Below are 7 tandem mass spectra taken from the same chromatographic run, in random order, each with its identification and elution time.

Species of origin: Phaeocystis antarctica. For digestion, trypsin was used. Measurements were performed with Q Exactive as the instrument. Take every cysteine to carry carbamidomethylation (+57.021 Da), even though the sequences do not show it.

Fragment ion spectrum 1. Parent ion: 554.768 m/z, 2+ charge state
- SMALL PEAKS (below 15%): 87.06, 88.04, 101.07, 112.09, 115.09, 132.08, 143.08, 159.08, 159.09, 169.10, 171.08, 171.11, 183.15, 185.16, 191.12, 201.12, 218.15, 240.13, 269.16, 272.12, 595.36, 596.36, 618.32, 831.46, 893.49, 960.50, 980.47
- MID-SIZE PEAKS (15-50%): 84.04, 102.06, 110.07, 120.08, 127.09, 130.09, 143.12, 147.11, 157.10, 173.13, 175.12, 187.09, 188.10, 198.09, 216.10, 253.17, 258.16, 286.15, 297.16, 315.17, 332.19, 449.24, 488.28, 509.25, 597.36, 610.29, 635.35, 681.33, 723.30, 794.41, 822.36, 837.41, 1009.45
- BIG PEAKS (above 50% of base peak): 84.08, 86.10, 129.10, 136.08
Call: VGDSDFGVNAK (confidence 99%)
Identified fragments:
147.11 → y1
218.15 → y2
332.19 → y3
488.28 → y5
635.35 → y6
837.41 → y8
1009.45 → y10
157.10 → b2
272.12 → b3
130.09 → y1-NH3
201.12 → y2-NH3
315.17 → y3-NH3
618.32 → y6-NH3
129.10 → a2
84.08 → Imm-K-NH3
87.06 → Imm-N
88.04 → Imm-D
120.08 → Imm-F
Recorded at 30.0 min

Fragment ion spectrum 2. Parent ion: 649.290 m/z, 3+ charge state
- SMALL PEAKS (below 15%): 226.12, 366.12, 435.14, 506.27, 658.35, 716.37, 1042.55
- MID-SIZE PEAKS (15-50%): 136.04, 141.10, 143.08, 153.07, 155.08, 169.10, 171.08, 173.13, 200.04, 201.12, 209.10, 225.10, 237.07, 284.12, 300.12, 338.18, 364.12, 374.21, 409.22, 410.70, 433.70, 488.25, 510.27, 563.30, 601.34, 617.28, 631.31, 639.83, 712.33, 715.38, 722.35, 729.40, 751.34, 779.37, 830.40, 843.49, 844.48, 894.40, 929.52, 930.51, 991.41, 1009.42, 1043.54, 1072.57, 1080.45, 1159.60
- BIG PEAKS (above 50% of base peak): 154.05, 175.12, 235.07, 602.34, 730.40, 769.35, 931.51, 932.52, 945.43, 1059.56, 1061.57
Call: HASLTSDGPADDGSEM[Oxidation]AIR (confidence 99%)
Identified fragments:
175.12 → y1
506.27 → y4
722.35 → y6
779.37 → y7
894.40 → y8
1009.42 → y9
1080.45 → y10
209.10 → b2
409.22 → b4
510.27 → b5
712.33 → b7
769.35 → b8
433.70 → b9²⁺
658.35 → y6-CH4SO
830.40 → y8-CH4SO
945.43 → y9-CH4SO
991.41 → y9-H2O
751.34 → b8-H2O
226.12 → internal GPA
284.12 → internal PAD
364.12 → internal SEM[Oxidation]
Recorded at 29.5 min

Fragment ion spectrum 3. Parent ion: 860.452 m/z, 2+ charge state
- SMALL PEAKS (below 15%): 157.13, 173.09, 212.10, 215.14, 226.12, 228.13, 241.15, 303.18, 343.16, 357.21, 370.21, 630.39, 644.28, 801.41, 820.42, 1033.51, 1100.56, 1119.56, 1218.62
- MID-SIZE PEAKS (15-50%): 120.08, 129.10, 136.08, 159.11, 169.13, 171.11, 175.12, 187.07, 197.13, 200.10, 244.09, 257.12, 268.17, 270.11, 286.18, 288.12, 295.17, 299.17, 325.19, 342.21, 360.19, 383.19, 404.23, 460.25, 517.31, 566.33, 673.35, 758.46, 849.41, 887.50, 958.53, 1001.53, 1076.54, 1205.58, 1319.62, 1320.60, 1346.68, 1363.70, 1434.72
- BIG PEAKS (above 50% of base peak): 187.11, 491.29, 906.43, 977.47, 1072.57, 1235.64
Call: SVVAQYNAEQLITQR (confidence 99%)
Identified fragments:
175.12 → y1
303.18 → y2
404.23 → y3
517.31 → y4
630.39 → y5
758.46 → y6
887.50 → y7
958.53 → y8
1072.57 → y9
1235.64 → y10
1363.70 → y11
1434.72 → y12
187.11 → b2
286.18 → b3
357.21 → b4
1218.62 → y10-NH3
1346.68 → y11-NH3
673.35 → y11-H2O²⁺
268.17 → b3-H2O
159.11 → a2
299.17 → internal VAQ
136.08 → Imm-Y
Recorded at 62.7 min

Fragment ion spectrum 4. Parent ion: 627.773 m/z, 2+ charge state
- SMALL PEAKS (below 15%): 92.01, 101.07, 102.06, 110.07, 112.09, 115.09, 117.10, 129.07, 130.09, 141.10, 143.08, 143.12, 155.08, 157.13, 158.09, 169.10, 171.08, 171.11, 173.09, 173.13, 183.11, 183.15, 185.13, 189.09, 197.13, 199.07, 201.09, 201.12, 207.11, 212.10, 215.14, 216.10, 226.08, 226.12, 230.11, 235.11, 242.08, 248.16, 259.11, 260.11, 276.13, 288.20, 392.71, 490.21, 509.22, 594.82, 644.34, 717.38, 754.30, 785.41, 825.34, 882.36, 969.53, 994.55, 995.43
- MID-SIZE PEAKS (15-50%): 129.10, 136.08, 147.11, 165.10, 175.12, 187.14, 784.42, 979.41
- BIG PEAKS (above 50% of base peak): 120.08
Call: FQPGAGGMCMAK (confidence 99%)
Identified fragments:
147.11 → y1
509.22 → y4
754.30 → y7
825.34 → y8
882.36 → y9
979.41 → y10
490.21 → y10²⁺
276.13 → b2
129.10 → y1-H2O
130.09 → y1-NH3
201.12 → y2-NH3
259.11 → b2-NH3
226.12 → internal PGA
101.07 → Imm-Q
120.08 → Imm-F
Recorded at 34.7 min

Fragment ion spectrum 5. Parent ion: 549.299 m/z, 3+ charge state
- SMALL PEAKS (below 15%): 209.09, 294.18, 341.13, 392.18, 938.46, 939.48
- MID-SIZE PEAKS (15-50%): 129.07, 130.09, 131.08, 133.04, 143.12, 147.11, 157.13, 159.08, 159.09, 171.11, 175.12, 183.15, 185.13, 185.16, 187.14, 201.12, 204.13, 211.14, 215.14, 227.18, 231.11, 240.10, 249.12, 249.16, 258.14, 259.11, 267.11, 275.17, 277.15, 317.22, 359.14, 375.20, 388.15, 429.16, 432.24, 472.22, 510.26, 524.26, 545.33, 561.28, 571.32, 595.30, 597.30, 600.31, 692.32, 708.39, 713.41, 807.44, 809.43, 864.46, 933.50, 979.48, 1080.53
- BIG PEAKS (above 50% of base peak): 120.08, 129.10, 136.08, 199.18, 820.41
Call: LIEPLTDGPISPHEK (confidence 99%)
Identified fragments:
147.11 → y1
510.26 → y4
597.30 → y5
807.44 → y7
864.46 → y8
979.48 → y9
1080.53 → y10
227.18 → b2
129.10 → y1-H2O
130.09 → y1-NH3
258.14 → y2-H2O
199.18 → a2
Recorded at 53.6 min

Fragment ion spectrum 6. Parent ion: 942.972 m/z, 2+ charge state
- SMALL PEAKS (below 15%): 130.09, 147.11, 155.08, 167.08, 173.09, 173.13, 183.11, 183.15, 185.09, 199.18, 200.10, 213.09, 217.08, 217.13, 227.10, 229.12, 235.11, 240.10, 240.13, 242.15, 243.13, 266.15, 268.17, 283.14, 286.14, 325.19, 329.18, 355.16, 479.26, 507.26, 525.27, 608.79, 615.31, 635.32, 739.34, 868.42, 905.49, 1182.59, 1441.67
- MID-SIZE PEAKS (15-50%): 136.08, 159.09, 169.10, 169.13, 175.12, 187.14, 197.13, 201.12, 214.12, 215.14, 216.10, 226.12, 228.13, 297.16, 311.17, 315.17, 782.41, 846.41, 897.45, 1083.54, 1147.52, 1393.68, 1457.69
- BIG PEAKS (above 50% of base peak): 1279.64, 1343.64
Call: VNTLNPVWDYTM[Oxidation]IFR (confidence 99%)
Identified fragments:
175.12 → y1
846.41 → y6
1147.52 → y8
1343.64 → y10
1457.69 → y11
214.12 → b2
315.17 → b3
782.41 → y6-CH4SO
897.45 → y7-CH4SO
1182.59 → y9-CH4SO
1279.64 → y10-CH4SO
1393.68 → y11-CH4SO
297.16 → b3-H2O
525.27 → b5-NH3
311.17 → internal NPV
325.19 → internal LNP
329.18 → internal NTL
136.08 → Imm-Y
159.09 → Imm-W
Recorded at 104.9 min

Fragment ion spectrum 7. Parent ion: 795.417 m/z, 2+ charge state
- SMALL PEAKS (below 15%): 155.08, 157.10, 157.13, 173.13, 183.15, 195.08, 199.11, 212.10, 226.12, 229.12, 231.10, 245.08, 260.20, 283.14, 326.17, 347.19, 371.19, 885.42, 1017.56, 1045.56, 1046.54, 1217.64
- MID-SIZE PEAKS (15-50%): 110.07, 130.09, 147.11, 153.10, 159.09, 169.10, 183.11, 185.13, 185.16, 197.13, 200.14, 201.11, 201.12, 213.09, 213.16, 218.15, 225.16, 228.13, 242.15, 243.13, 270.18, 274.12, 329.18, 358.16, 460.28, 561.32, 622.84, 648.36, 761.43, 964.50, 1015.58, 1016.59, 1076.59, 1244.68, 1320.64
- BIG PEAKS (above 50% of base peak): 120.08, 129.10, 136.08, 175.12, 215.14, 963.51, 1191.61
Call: GVIEDLSDISTIEAK (confidence 99%)
Identified fragments:
147.11 → y1
218.15 → y2
347.19 → y3
460.28 → y4
561.32 → y5
648.36 → y6
761.43 → y7
963.51 → y9
1076.59 → y10
1191.61 → y11
1320.64 → y12
157.10 → b2
270.18 → b3
130.09 → y1-NH3
200.14 → y2-H2O
201.12 → y2-NH3
329.18 → y3-H2O
129.10 → a2
358.16 → internal IED
Recorded at 84.8 min